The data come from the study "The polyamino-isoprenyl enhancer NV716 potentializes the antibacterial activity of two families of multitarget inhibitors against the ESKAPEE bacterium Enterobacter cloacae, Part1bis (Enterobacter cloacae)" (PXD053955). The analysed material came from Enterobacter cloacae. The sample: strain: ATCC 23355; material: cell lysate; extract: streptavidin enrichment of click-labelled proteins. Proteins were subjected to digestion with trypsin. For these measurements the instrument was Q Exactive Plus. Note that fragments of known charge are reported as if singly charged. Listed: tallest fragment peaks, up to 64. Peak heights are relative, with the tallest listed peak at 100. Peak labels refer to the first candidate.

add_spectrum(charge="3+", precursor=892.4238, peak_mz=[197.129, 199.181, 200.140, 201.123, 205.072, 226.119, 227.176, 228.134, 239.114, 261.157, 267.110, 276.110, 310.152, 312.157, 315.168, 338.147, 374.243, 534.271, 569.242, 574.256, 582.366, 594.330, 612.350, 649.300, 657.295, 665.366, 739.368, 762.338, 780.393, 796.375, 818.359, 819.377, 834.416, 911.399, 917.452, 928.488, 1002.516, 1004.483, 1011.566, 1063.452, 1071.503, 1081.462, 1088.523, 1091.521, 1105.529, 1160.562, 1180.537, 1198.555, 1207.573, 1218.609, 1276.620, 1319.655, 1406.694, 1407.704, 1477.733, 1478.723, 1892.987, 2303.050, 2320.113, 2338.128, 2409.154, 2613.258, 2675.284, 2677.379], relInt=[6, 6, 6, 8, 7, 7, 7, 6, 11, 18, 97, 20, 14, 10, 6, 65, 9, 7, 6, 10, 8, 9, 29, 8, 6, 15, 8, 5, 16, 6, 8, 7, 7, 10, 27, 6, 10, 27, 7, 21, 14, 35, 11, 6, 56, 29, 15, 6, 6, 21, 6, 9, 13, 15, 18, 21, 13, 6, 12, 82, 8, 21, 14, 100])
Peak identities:
267.11 → b2
2338.13 → y22
338.15 → b3
1105.53 → y10
1081.46 → b10-H2O
1160.56 → y22-H2O++
917.45 → y8
1004.48 → y9
1478.72 → y14 13C
1218.61 → y11
261.16 → y2
1477.73 → y14
780.39 → y7
1180.54 → b11-H2O
1407.70 → y13 13C
665.37 → y6
1071.50 → y20++
310.15 → a3
2675.28 → prec
1406.69 → y13
2320.11 → y22-H2O
239.11 → a2
574.26 → PVDFD internal
312.16 → PVD internal
911.40 → b8
594.33 → y5
374.24 → y3
1319.66 → y12
649.30 → b6
739.37 → y14++
2409.15 → y23
534.27 → b5
1198.56 → b11
228.13 → IN internal
197.13 → PV internal
200.14 → IN-CO internal
796.38 → b7
Best hit: (fo)-THAPVDFDTSVASTITSHDAGYINK (confidence 0.60); or T(fo)HAPVDFDTSVASTITSHDAGYINK (confidence 0.30)
The doubt is over which residue is modified.